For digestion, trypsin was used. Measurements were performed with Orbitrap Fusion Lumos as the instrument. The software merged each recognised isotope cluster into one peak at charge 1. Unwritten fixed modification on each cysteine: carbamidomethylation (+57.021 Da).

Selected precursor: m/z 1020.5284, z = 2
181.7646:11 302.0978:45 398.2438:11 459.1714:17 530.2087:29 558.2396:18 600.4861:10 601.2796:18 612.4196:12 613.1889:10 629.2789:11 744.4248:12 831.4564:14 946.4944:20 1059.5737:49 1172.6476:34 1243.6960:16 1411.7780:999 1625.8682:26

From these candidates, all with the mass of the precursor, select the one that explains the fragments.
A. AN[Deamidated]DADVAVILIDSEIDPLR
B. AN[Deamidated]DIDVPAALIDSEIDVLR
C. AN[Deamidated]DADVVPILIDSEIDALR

Answer: B, AN[Deamidated]DIDVPAALIDSEIDVLR.

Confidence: 0.95
Fragment annotation: 1411.7780 y13; 1059.5737 y9; 302.0978 b3; 1172.6476 y10; 530.2087 b5; 1625.8682 y15; 946.4944 y8; 601.2796 a6; 459.1714 int N[Deamidated]DID; 1243.6960 y11; 831.4564 y7; 744.4248 y6; 629.2789 b6